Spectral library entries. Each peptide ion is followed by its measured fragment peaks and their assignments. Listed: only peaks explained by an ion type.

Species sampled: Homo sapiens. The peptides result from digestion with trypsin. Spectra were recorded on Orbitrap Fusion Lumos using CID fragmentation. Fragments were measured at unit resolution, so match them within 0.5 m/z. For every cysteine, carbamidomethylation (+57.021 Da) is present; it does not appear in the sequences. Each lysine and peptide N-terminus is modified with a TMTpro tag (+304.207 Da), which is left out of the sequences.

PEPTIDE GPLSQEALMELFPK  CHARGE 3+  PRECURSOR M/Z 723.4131
451.4   184 y1
548.4   1000 y2
549.4   177 y2 13C
550.8   148 b8²⁺
616.5   192 b9²⁺
681.0   292 b10²⁺
695.5   196 y3
696.5   68 y3 13C
737.5   511 b11²⁺
755.6   51 y10²⁺
808.7   39 y4
811.0   724 b12²⁺
1100.7   59 b8
Assignment confidence: firm

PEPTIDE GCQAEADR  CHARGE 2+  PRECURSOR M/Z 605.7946
175.2   78 y1
361.2   330 y3
522.3   126 b2
544.3   246 y5-NH3
596.8   506 precursor-H2O²⁺
632.3   63 b3-H2O
650.2   98 b3
721.3   78 b4
850.4   668 b5
921.5   142 b6
1036.5   1000 b7
1037.5   127 b7 13C
Assignment confidence: firm

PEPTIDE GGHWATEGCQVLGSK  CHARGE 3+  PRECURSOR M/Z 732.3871
451.4   695 y1
452.4   120 y1 13C
538.4   462 y2
548.4   187 y7²⁺
595.4   1000 y3
596.4   349 y3 13C
694.9   362 b10²⁺
708.6   808 y4
709.5   432 y4 13C
744.5   449 b11²⁺
801.0   561 b12²⁺
807.7   252 y5
808.5   150 y5 13C
829.5   176 b13²⁺
917.6   133 y14²⁺ or y6-H2O
Assignment confidence: firm

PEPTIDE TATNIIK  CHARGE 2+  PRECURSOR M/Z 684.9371
406.3   232 b1
434.4   54 y1-NH3
451.3   1000 y1
452.3   93 y1 13C
477.4   177 b2
564.5   618 y2
565.5   63 y2 13C
578.5   154 b3
676.0   602 precursor-H2O²⁺
677.6   162 y3
692.5   216 b4
777.6   168 a5
791.7   240 y4
805.6   749 b5
806.6   126 b5 13C
892.7   317 y5
918.6   894 b6
919.6   214 b6 13C
946.6   64 y6-NH3
963.7   400 y6
964.6   76 y6 13C
Assignment confidence: firm